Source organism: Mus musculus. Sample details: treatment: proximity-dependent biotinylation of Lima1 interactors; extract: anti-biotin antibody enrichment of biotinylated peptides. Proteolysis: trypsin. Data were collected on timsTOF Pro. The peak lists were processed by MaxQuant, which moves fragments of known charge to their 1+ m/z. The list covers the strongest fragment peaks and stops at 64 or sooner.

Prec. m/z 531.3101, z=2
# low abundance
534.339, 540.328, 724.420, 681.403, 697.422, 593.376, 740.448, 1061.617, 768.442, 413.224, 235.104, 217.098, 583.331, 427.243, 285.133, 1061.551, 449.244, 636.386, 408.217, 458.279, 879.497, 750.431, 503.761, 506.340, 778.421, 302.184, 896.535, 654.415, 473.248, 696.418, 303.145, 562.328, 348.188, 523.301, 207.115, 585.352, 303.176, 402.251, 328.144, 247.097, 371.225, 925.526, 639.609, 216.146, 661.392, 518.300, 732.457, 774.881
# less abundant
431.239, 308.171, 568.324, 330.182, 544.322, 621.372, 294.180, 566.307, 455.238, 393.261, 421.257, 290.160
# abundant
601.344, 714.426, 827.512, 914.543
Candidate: FSLIGLHFK
Confidence: secure
Mods: none | Error: -1.2 ppm | Bonds covered: 7 of 8 | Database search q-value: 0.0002 | Observed mass: 1060.606 Da
Fragment annotation:
207.12  a2
217.10  b2-H2O
235.10  b2
285.13  internal-HF
294.18  y2
308.17  internal-GLH
330.18  b3-H2O
348.19  b3
371.23  internal-SLIG
421.26  internal-IGLH
431.24  y3
455.24  internal-GLHF
518.30  b5
544.32  y4
601.34  y5
714.43  y6
740.45  a7
750.43  b7-H2O
768.44  b7
827.51  y7
896.54  y8-H2O
914.54  y8
1061.62  parent